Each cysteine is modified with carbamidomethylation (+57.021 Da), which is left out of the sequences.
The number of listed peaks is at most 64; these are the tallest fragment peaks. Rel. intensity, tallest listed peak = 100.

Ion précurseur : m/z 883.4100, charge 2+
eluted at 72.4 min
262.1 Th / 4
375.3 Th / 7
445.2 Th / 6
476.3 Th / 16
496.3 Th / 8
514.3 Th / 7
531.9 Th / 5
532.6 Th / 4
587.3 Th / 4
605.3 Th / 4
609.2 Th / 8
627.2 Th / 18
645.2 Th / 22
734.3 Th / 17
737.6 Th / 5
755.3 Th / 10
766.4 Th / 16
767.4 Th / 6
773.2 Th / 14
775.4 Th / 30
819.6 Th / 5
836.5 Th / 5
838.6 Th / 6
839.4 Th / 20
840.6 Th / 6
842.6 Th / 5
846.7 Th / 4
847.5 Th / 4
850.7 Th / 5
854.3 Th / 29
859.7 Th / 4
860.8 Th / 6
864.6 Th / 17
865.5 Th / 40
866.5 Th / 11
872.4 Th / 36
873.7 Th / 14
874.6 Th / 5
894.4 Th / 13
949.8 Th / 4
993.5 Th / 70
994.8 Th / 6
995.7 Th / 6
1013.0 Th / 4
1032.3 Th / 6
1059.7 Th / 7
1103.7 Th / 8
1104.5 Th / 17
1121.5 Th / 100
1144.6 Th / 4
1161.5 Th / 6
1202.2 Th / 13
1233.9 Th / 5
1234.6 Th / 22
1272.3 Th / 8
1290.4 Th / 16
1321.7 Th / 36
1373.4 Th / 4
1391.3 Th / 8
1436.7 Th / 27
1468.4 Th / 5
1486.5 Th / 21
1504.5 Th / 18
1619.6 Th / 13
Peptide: SEIDSLQVCEETIDK, probability 0.99
Modifications: only the fixed ones
Elemental formula: C72H120N18O31S
Backbone bonds with an ion: 13 of 14
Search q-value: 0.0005
Species: Saccharomyces cerevisiae
Stretches of unproven order: S1-E2
Explained peaks: 1121.5 = y9; 993.5 = y8; 872.4 = b8; 1321.7 = y11; 775.4 = y13++; 854.3 = b8-H2O; 1436.7 = y12; 645.2 = b6; 1234.6 = y10; 1486.5 = b13-H2O; 627.2 = b6-H2O; 1104.5 = y9-NH3; 734.3 = y6; 1290.4 = b11; 476.3 = y4; 766.4 = y13-H2O++; 1619.6 = b14; 894.4 = y7; 755.3 = b7-H2O; 375.3 = y3; 514.3 = b5-H2O; 1032.3 = b9; 445.2 = b4; 1161.5 = b10; 605.3 = y5; 262.1 = y2; 1144.6 = b10-NH3; 587.3 = y5-H2O

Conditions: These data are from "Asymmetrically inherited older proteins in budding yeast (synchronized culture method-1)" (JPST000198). The origin of the sample is Saccharomyces cerevisiae. Experimental condition: material: daughter cells; treatment: alpha-factor synchronization; time: one cell cycle after G1 release; fraction: fraction 1. The enzyme used for digestion was trypsin. MS/MS acquired on LTQ Orbitrap. Expect fragment mass errors of up to 0.5 m/z.